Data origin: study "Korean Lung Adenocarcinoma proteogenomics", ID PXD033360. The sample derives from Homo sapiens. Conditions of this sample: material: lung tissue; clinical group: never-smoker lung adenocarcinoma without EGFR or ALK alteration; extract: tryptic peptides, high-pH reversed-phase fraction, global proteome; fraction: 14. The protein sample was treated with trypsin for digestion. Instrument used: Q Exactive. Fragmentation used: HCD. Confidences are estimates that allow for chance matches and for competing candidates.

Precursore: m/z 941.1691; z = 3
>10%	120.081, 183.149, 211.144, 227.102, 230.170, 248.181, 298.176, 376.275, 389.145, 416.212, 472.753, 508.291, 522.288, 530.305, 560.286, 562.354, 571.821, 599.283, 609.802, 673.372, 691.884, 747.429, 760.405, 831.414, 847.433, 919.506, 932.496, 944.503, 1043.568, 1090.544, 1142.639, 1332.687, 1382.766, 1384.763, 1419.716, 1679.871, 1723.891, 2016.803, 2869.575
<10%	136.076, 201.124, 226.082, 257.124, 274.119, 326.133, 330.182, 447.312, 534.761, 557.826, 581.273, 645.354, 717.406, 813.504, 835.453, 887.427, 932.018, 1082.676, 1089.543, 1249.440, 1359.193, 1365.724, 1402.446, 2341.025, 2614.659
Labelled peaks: y4 530.305, y11 1332.687, y12 +S 1419.716, y14 +FL 1679.871, b4 645.354, b6 +AD 831.414, b6(2+) 416.212, b7 +L 944.503, b7(2+) 472.753, b8 +V 1043.568, b8(2+) 522.288, b9 +V 1142.639, b9(2+) 571.821, y10-NH3(2+) 609.802, b11-H2O 1384.763, int LSP 298.176, immonium F 120.081, tag ion 230.170
Proposed peptide: (+229.16)-GRSDADLVVFLSPLTTFQDQLNR - 0.90
Mods: a TMT 6/10/11-plex tag on the N-terminus | Precursor error: -4.2 ppm | Intensity explained: 46% | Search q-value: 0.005 | Protein: 2'-5'-oligoadenylate synthase 1 (OAS1, P00973) | Location: 72-94 | Precursor neutral mass: 2820.485 Da | Order not fixed by the main ion series: G1-D4, A5-D6, F10-L11, P13-D19, Q20-R23